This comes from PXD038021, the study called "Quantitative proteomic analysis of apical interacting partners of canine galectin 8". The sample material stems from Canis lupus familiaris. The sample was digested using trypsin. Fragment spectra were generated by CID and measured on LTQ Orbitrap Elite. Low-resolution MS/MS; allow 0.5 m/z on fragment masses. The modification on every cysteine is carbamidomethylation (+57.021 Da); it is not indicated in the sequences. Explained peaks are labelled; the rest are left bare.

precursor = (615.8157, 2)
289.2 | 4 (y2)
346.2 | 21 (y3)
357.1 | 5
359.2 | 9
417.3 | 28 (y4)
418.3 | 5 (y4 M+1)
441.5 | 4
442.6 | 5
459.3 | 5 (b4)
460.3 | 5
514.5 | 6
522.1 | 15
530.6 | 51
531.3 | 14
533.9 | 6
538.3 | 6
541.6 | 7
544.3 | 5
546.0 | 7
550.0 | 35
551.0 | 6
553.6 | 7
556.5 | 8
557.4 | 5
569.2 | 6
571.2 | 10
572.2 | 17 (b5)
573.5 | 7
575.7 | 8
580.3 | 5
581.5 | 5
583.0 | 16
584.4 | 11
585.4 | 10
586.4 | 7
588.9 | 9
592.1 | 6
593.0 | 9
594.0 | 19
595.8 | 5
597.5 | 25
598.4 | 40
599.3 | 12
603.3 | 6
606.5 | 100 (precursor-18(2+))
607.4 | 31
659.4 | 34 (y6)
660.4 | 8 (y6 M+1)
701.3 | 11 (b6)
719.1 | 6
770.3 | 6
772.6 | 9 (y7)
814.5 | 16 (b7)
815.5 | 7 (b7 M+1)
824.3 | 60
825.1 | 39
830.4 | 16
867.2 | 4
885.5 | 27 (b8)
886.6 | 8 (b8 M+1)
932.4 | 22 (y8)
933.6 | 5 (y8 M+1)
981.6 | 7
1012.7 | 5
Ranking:
  GLQCLELAGNR 99%
Share of listed intensity explained: 35% | Bonds covered: 7 of 10 | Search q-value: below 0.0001 | Neutral mass: 1229.617 Da | Order not fixed by the main ion series: G1-Q3, N10-R11